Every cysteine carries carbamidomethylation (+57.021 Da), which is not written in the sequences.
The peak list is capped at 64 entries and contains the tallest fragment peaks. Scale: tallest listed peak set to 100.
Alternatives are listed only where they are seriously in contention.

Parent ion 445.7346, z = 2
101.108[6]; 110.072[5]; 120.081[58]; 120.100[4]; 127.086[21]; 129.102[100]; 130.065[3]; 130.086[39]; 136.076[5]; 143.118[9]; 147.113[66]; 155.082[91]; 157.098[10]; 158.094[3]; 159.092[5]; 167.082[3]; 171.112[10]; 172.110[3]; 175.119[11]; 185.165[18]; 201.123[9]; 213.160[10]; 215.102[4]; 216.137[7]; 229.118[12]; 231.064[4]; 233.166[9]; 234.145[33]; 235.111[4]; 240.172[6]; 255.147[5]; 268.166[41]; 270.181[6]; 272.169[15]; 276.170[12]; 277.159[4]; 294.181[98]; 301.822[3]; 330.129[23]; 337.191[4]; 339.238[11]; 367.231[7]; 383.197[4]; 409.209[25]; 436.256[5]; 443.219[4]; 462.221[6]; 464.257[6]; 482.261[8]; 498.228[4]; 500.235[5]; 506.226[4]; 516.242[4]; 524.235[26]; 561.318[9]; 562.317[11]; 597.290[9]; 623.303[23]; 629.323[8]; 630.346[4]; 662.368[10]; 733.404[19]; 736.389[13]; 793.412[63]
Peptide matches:
#1 PGLVDDFK (99%)
Modifications: none | Formula: C41H63N9O13 | Precursor error: +0.1 ppm | Intensity explained: 76% | Backbone bonds with an ion: 7 of 7 | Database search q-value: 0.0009 | Observed mass: 889.455 Da | Stretches of unproven order: none
Peaks accounted for:
y1-H2O: 129.102
y2: 294.181
b2: 155.082
y1: 147.113
y7: 793.412
immonium F: 120.081
b3: 268.166
y1-NH3: 130.086
y4: 524.235
y3: 409.209
int VDD: 330.129
y5: 623.303
a2: 127.086
int LV-CO: 185.165
y6: 736.389
y2-H2O: 276.170
a4: 339.238
int LV: 213.160
int GL: 171.112
b6: 597.290
int GL-CO: 143.118
b5: 482.261
b4: 367.231
int GLV: 270.181
a3: 240.172
immonium K: 101.108
y2-NH3: 277.159
y4-H2O: 506.226
int DD: 231.064
int VD: 215.102

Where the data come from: The specimen is from Rattus norvegicus. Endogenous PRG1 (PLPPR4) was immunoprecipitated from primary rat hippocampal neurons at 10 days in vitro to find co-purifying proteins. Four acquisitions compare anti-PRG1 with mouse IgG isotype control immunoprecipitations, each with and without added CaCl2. Experimental condition: material: primary hippocampal neurons, immunoprecipitate; time: 10 days in vitro. Enzymatic digestion was performed using trypsin. Run on Q Exactive HF-X. Where isotope peaks gave a fragment's charge, it was converted to its singly charged m/z.